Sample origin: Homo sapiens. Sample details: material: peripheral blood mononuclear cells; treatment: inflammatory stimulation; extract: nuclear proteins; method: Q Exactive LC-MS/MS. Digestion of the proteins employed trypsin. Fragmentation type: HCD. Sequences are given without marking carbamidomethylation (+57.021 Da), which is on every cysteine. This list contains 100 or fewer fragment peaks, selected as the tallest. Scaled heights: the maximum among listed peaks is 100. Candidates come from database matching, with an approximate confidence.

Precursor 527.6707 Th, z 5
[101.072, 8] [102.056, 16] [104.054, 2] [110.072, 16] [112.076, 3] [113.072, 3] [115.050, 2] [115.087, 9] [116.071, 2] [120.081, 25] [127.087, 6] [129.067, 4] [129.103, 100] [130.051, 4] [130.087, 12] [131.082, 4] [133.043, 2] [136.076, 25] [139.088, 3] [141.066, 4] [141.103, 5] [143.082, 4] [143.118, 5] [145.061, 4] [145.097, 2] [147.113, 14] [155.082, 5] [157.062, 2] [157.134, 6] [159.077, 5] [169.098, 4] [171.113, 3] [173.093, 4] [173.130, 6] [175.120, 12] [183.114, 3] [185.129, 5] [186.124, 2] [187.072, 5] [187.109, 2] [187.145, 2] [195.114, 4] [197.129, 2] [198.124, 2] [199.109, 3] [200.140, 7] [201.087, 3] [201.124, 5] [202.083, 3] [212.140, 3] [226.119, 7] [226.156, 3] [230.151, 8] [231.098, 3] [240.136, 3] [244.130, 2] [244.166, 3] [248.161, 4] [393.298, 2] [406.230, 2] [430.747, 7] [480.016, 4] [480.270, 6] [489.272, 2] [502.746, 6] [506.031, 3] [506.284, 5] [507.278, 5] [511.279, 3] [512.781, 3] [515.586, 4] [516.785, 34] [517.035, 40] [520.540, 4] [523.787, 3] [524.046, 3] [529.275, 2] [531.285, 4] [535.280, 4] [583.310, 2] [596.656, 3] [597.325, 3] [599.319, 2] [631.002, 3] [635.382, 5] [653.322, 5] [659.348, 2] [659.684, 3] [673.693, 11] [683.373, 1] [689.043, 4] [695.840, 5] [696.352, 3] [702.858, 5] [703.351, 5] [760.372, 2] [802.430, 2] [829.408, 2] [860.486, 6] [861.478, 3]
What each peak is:
m/z 101.072: imm(Q)
m/z 102.056: imm(E)
m/z 116.071: y2-NH3^2+
m/z 129.103: y1-H2O
m/z 130.087: y1-NH3
m/z 147.113: y1
m/z 212.140: b2-H2O
m/z 230.151: b2
m/z 248.161: y2
m/z 406.230: y4
m/z 430.747: y8^2+
m/z 489.272: y5-H2O
m/z 507.278: y5
m/z 531.285: y10^2+
m/z 535.280: y15^3+
m/z 596.656: y17^3+
m/z 653.322: y12^2+
m/z 702.858: y13^2+
m/z 860.486: y8
Call: TKTENSGEALAKVEDSNPQKTSATK
Conf.: 0.90
Not ruled out: none in contention
Mods: none
Theoretical neutral mass: 2633.3144 Da
Precursor mass error: +1.0 ppm
Bond coverage: 11 of 24
Organism: Homo sapiens
Observed mass: 2633.317 Da